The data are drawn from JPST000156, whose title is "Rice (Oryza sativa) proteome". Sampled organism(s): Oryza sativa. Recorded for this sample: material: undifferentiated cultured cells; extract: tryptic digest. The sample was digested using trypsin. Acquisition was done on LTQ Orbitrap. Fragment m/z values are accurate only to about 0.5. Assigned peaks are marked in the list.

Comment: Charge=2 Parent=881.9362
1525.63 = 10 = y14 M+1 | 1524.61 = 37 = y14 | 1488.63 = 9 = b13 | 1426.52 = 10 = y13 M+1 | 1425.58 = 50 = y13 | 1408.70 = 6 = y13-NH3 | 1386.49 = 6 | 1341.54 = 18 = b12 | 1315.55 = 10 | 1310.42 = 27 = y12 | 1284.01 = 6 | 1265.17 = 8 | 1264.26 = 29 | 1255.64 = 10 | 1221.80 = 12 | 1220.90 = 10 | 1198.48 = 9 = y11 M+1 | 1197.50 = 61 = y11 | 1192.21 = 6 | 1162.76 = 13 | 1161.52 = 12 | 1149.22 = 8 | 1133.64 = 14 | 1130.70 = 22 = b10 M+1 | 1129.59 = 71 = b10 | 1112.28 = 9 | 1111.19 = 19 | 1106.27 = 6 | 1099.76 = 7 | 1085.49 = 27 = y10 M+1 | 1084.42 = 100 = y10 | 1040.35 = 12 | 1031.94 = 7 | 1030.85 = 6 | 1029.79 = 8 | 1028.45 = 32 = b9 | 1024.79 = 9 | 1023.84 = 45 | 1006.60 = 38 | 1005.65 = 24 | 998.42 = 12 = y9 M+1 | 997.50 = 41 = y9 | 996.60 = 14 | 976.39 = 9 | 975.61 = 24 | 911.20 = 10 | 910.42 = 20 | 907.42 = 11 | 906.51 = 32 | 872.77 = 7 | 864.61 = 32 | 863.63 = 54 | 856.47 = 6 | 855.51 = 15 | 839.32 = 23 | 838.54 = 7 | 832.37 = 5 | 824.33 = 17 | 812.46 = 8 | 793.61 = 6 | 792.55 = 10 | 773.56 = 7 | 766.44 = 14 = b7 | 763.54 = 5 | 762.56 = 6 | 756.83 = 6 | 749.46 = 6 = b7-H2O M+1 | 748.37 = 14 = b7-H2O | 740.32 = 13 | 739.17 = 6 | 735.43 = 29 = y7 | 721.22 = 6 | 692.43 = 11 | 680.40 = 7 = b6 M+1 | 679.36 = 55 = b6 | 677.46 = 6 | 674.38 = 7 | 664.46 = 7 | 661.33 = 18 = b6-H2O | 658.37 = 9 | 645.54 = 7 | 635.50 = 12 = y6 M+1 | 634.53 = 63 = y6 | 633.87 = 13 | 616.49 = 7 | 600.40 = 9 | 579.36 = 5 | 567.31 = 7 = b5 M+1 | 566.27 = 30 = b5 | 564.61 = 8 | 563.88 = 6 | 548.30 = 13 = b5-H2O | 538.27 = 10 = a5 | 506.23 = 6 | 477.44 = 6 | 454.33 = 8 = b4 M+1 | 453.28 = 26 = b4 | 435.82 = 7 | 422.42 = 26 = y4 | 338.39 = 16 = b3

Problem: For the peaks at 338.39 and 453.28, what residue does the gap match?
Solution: Observed 114.89, residue mass 115.03, matched to aspartate (D).

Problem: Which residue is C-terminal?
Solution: The residue is lysine (K).

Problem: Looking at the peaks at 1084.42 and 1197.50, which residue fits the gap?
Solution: The match is leucine or isoleucine (L/I): gap 113.08, residue mass 113.08.

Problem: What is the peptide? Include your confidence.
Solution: THVDILSDFTPDFGAK
Confidence in the match: 0.99
Could also be: n/a

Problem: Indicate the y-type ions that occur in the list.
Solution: y4, y6, y7, y9, y10, y11, y12, y13 and y14.